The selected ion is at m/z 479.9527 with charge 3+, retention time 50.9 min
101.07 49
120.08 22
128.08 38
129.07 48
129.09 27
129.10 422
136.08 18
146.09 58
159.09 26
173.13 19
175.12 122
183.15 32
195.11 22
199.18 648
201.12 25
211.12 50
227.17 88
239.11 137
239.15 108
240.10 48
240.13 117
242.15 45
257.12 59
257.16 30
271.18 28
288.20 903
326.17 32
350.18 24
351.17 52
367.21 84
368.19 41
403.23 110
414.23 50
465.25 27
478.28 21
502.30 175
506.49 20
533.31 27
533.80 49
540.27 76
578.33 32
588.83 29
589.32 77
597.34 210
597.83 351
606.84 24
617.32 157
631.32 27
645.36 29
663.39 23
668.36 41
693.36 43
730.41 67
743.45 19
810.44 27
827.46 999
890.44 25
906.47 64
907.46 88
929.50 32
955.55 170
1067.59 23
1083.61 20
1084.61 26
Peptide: LIQQKPLDVDLR
Conf.: firm
Other possibilities: -
Monoisotopic mass: 1436.8351 Da
Precursor error: +0.8 ppm
Explained intensity: 64%
Bond coverage: 10 of 11
Protein match: Transmembrane protein (TGME49_312150, A0A125YW17)
Location: 422-433
Organism: Toxoplasma gondii
Residues whose order the peaks leave open: none
Labelled peaks:
101.07 49 imm Q
120.08 22 unassigned
128.08 38 unassigned
129.07 48 unassigned
129.09 27 unassigned
129.10 422 unassigned
136.08 18 unassigned
146.09 58 unassigned
159.09 26 unassigned
173.13 19 unassigned
175.12 122 y1
183.15 32 unassigned
195.11 22 unassigned
199.18 648 a2
201.12 25 unassigned
211.12 50 unassigned
227.17 88 b2
239.11 137 unassigned
239.15 108 unassigned
240.10 48 unassigned
240.13 117 unassigned
242.15 45 int IQ
257.12 59 int QQ
257.16 30 int QK
271.18 28 y2-NH3
288.20 903 y2
326.17 32 int PLD
350.18 24 unassigned
351.17 52 unassigned
367.21 84 unassigned
368.19 41 unassigned
403.23 110 y3
414.23 50 y7++
465.25 27 unassigned
478.28 21 y8++
502.30 175 y4
506.49 20 unassigned
533.31 27 y9-H2O++
533.80 49 y9-NH3++
540.27 76 int PLDVD
578.33 32 unassigned
588.83 29 unassigned
589.32 77 unassigned
597.34 210 y10-H2O++
597.83 351 unassigned
606.84 24 unassigned
617.32 157 y5
631.32 27 unassigned
645.36 29 unassigned
663.39 23 unassigned
668.36 41 unassigned
693.36 43 unassigned
730.41 67 y6
743.45 19 unassigned
810.44 27 y7-NH3
827.46 999 y7
890.44 25 unassigned
906.47 64 unassigned
907.46 88 unassigned
929.50 32 unassigned
955.55 170 y8
1067.59 23 unassigned
1083.61 20 y9
1084.61 26 y9 isotope

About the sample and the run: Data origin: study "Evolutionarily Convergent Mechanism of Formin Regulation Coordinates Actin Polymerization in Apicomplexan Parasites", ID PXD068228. Origin (species): Toxoplasma gondii ME49. The sample: strain: ME49; extract: in-gel tryptic digest. The digest was prepared with trypsin. The mass spectrometer was Orbitrap Eclipse.